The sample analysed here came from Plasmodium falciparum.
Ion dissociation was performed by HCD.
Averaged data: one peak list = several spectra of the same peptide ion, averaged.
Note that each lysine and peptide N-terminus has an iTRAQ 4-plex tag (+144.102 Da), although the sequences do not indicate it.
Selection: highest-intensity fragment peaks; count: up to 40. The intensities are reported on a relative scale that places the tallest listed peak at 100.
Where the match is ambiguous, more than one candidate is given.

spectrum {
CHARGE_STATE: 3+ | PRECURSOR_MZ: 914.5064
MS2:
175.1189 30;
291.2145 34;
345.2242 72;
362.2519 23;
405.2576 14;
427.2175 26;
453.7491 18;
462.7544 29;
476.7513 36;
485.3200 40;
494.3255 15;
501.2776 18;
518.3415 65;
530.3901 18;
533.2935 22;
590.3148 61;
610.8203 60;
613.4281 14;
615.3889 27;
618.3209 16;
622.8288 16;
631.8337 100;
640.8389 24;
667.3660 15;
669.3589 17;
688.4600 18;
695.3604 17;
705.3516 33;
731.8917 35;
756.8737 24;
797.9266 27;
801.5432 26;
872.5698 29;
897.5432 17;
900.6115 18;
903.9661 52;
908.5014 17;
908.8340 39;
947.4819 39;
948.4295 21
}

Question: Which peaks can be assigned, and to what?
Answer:
y1 +R	175.1189
y3 +AV	345.2242
y6 +ASD	618.3209
y7 +S	705.3516
y9 +NE	948.4295
y10^2 +K	610.8203
y12^2 +YE	756.8737
b2 +KL	530.3901
b4 +TG	688.4600
b5 +I	801.5432
b6 +V	900.6115
b7^2 +S	494.3255
b9^2 +IE	615.3889
b12^2 +YEK	897.5432
b3-H2O	613.4281
b7-H2O^2	485.3200
p-H2O^3	908.5014
p-NH3^3	908.8340

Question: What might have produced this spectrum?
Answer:
1. KLTGIVSIEYEKNESASDAVR [99%]